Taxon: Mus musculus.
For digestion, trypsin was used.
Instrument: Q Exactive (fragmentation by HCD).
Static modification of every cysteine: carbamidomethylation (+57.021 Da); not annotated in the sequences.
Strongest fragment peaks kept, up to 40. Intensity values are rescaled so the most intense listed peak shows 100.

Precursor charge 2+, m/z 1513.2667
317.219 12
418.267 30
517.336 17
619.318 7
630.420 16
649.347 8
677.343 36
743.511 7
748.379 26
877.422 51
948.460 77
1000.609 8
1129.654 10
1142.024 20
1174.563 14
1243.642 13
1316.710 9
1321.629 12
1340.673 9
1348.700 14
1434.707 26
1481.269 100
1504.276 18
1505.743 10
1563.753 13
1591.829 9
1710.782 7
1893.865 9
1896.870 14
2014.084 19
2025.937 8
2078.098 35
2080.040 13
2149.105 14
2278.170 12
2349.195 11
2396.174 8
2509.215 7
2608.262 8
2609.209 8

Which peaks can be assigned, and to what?
  317.219 y3
  418.267 y4
  517.336 y5
  630.420 y6
  743.511 y7
  1000.609 y9
  1129.654 y10
  1591.829 y14
  2078.098 y18
  2149.105 y19
  2278.170 y20
  2349.195 y21
  1243.642 y22 2+
  1348.700 y24 2+
  677.343 b6
  748.379 b7
  877.422 b8
  948.460 b9
  1174.563 b11
  1321.629 b12
  1434.707 b13
  1563.753 b14
  1710.782 b15
  1896.870 b17
  2025.937 b18
  1142.024 b20 2+
  2509.215 b22
  2608.262 b23
  2014.084 y18-CH4SO
  649.347 a6
  1481.269 p-CH4SO 2+
  1504.276 p-H2O 2+
  619.318 int PIHAEA

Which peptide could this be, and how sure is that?
[Gln->pyro-Glu]-QFAPIHAEAPEFIEM[Oxidation]SVEQEILVTGIK
Assignment confidence: firm

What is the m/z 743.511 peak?
At m/z 743.511: y7, corresponding to the last 7 residues (ILVTGIK), charge 1+.

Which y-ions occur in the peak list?
y3, y4, y5, y6, y7, y9, y10, y14, y18, y19, y20, y21, y22 and y24.

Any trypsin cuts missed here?
No.

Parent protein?
ATP synthase F(1) complex catalytic subunit beta, mitochondrial (Atp5f1b, P56480), residues 162 to 188.